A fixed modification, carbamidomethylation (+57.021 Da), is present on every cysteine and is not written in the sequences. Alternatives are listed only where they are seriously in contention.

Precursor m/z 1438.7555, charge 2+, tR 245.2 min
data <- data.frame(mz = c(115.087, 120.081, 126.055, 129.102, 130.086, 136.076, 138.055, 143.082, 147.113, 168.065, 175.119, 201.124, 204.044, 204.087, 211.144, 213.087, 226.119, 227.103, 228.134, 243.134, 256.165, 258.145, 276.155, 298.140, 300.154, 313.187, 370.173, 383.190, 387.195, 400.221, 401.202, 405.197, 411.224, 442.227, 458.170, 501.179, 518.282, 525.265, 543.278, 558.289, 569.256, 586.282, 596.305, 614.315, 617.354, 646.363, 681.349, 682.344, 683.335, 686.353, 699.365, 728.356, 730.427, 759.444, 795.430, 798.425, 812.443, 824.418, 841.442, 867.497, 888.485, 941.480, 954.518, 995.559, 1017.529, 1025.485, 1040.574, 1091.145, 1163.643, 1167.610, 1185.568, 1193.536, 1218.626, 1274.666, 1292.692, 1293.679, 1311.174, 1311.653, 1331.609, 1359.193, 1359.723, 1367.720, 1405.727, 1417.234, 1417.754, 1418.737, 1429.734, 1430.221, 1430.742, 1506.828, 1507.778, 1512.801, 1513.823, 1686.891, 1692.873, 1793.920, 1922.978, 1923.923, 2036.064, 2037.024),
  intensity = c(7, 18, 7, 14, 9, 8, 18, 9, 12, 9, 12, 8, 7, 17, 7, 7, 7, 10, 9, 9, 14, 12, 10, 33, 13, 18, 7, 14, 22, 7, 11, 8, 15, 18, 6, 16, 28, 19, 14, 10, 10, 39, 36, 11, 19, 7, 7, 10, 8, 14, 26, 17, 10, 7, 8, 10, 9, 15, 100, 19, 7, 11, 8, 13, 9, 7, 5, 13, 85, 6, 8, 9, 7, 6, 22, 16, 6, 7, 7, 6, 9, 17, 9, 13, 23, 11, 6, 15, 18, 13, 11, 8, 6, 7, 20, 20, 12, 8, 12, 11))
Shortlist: {"[+43.0058]-VLGETANILETGETLEPAGAHLVLEEK": 0.99}
Formula: C125H206N32O45
Calculated monoisotopic mass: 2875.4815 Da
Precursor error: +5.2 ppm
Intensity explained: 59%
Protein match: A-kinase anchor protein 12 (AKAP12, Q02952)
Residues: 1430-1456
Residues the ladder does not order: G12-E13, T14-L15, P17-A18, G19-A20
Assignments: 147.11: y1, 276.16: y2, 405.20: y3, 518.28: y4, 617.35: y5, 730.43: y6, 867.50: y7, 995.56: y9, 1163.64: y11, 1292.69: y12, 1506.83: y14, 1692.87: y16, 1793.92: y17, 1922.98: y18, 2036.06: y19, 1167.61: y22(2+), 1311.17: y25(2+), 1367.72: y26(2+), 143.08: b1, 256.17: b2, 313.19: b3, 442.23: b4, 543.28: b5, 614.32: b6, 728.36: b7, 841.44: b8, 954.52: b9, 129.10: y1-H2O, 130.09: y1-NH3, 258.15: y2-H2O, 387.20: y3-H2O, 1274.67: y12-H2O, 1359.19: y26-NH3(2+), 525.27: b5-H2O, 596.31: b6-H2O, 824.42: b8-NH3, 115.09: a1, 1429.73: parent-H2O(2+), 1430.22: parent-NH3(2+), 226.12: int. PAG, 227.10: int. EP, 228.13: int. NI, 243.13: int. LE, 298.14: int. EPA, 300.15: int. LGE, 400.22: int. TANI, 401.20: int. LGET, 411.22: int. LEPA

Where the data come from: The sample material stems from Homo sapiens. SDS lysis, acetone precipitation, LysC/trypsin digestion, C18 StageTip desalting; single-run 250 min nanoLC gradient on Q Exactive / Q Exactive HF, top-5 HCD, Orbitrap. Sample conditions: material: cell line; strain: KURAMOCHI. Protein digestion was performed with trypsin. The method of fragmentation was HCD.